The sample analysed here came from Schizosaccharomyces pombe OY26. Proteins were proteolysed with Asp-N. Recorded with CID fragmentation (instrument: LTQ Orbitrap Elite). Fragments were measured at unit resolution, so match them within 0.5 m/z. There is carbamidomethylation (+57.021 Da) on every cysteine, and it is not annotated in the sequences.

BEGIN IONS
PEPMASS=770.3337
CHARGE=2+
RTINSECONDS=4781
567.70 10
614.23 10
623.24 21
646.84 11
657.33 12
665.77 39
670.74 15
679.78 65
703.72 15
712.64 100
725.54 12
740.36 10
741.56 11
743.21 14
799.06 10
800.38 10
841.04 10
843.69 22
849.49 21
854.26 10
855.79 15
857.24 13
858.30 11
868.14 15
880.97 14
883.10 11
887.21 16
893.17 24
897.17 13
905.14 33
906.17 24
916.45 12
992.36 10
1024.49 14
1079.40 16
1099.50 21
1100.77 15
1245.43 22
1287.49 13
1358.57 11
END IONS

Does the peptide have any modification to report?
No.

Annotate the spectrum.
905.14 = y7, 992.36 = y8 +S, 1079.40 = y9 +S, 712.64 = y12^2 +TLM, 893.17 = b8, 1245.43 = b11 +SHQ, 1358.57 = b12 +L, 679.78 = b12^2, 887.21 = y7-18, 906.17 = y7 13C

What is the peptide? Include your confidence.
DTLMSSEESHQLY
ID confidence: 99%

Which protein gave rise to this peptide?
Pre-rRNA-processing protein rix1 (rix1, P87243), residues 459 to 471.

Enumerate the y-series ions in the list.
y7, y8, y9 and y12.

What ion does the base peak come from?
m/z 712.64 = y12^2; the last 12 residues (TLMSSEESHQLY), charge 2+.

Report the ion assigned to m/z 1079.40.
mz=1079.40; ion=y9; description=the last 9 residues (SSEESHQLY), charge 1+